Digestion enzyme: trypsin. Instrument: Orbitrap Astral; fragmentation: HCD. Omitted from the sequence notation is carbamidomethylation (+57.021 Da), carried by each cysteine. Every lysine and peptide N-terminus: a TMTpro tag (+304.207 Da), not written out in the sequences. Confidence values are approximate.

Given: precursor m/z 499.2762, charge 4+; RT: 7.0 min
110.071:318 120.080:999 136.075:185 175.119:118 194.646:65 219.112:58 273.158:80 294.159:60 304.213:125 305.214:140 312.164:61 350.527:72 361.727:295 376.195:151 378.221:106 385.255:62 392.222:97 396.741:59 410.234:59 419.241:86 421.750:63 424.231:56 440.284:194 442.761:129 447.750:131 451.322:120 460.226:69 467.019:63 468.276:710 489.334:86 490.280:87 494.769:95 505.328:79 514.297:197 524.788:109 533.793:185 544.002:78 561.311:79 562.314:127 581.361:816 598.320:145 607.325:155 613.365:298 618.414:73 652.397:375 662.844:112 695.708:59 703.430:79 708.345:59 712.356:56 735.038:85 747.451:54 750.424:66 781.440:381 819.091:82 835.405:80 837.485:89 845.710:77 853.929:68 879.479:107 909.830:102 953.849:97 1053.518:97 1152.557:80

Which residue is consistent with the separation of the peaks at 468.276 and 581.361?
A difference of 113.085 is observed; it matches leucine or isoleucine (L/I), residue mass 113.084.

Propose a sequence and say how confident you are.
YLAEFATGN[Deamidated]DRK
Assignment confidence: firm
Could also be: none close

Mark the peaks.
120.080 immonium F | 136.075 immonium Y | 219.112 int(FA) | 304.213 y(2)++ | 305.214 whole tag | 361.727 y(3)++ | 410.234 y(4)-H2O++ | 419.241 y(4)++ | 440.284 a(1) | 447.750 y(5)++ | 451.322 y(1) | 468.276 b(1) | 494.769 precursor-H2O++++ | 524.788 y(7)-H2O++ | 533.793 y(7)++ | 581.361 b(2) | 598.320 y(8)-H2O++ | 607.325 y(8)++ | 652.397 b(3) | 662.844 y(9)-H2O++ | 781.440 b(4)